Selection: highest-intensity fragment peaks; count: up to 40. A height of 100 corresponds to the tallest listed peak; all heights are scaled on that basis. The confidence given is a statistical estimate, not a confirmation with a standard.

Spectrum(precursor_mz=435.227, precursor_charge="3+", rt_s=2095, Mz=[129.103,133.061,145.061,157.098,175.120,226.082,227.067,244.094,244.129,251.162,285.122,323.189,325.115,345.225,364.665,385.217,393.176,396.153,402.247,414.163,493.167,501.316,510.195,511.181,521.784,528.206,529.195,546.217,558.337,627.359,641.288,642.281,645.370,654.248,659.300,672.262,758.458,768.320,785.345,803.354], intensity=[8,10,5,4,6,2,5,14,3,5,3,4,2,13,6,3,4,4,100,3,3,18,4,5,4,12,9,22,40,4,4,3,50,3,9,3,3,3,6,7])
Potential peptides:
- DQGSSALSGVGGIR, probability 99%
Modifications: none
Formula: C52H90N18O21
Share of listed intensity explained: 87%
Bonds covered: 8 of 13
Measured neutral mass: 1302.659 Da
Ion assignments:
175.120,y1
345.225,y3
402.247,y4
501.316,y5
251.162,y5^2
558.337,y6
645.370,y7
323.189,y7^2
758.458,y8
244.094,b2
546.217,b6
659.300,b7
803.354,b9
385.217,y4-17
627.359,y7-18
521.784,y12-18^2
226.082,b2-18
227.067,b2-17
528.206,b6-18
529.195,b6-17
641.288,b7-18
642.281,b7-17
785.345,b9-18
129.103,int. GV-28
145.061,int. GS
157.098,int. GV
244.129,int. SGV

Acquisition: Sampled organism(s): Homo sapiens. The proteins had been digested by trypsin. Peptide fragmentation: HCD.